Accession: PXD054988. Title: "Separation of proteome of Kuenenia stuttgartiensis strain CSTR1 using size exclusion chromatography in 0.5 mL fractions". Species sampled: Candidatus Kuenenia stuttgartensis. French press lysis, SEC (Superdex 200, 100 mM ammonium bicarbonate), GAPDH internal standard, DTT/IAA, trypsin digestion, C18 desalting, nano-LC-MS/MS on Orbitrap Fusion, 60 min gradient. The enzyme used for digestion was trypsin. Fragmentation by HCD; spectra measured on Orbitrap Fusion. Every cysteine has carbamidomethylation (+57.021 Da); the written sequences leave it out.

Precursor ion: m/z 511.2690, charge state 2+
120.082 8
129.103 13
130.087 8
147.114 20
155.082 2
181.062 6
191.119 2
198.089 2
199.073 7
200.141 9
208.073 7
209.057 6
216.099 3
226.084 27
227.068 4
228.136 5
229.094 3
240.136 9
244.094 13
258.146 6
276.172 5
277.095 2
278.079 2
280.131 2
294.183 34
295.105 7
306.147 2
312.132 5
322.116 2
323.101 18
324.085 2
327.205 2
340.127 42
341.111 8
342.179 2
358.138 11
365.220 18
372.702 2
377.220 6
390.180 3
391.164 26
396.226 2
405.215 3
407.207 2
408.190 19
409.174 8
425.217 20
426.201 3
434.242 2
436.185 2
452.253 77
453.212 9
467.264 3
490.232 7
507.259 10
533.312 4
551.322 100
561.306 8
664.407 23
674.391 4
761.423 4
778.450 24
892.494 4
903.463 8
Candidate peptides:
1. ENNIVSAFK (confidence 99%)
PTMs: none
Calculated monoisotopic mass: 1020.5240 Da
Matched intensity: 71%
Bonds covered: 8 of 8
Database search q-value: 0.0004
Precursor neutral mass: 1020.523 Da
Stretches of unproven order: none
Matched peaks:
120.082 8 imm F
129.103 13 y1-H2O+
130.087 8 y1-NH3+
147.114 20 y1+
155.082 2 unknown
181.062 6 unknown
191.119 2 unknown
198.089 2 unknown
199.073 7 unknown
200.141 9 internal NI-CO
208.073 7 unknown
209.057 6 unknown
216.099 3 a2+
226.084 27 b2-H2O+
227.068 4 b2-NH3+
228.136 5 internal NI
229.094 3 internal NN
240.136 9 internal VSA-H2O
244.094 13 b2+
258.146 6 internal VSA
276.172 5 y2-H2O+
277.095 2 unknown
278.079 2 unknown
280.131 2 unknown
294.183 34 y2+
295.105 7 unknown
306.147 2 internal SAF
312.132 5 unknown
322.116 2 unknown
323.101 18 unknown
324.085 2 unknown
327.205 2 internal NIV
340.127 42 b3-H2O+
341.111 8 b3-NH3+
342.179 2 internal NNI
358.138 11 b3+
365.220 18 y3+
372.702 2 unknown
377.220 6 unknown
390.180 3 unknown
391.164 26 unknown
396.226 2 unknown
405.215 3 internal VSAF
407.207 2 unknown
408.190 19 unknown
409.174 8 unknown
425.217 20 unknown
426.201 3 unknown
434.242 2 y4-H2O+
436.185 2 unknown
452.253 77 y4+
453.212 9 b4-H2O+
467.264 3 unknown
490.232 7 unknown
507.259 10 unknown
533.312 4 y5-H2O+
551.322 100 y5+
561.306 8 unknown
664.407 23 y6+
674.391 4 unknown
761.423 4 y7-NH3+
778.450 24 y7+
892.494 4 y8+
903.463 8 unknown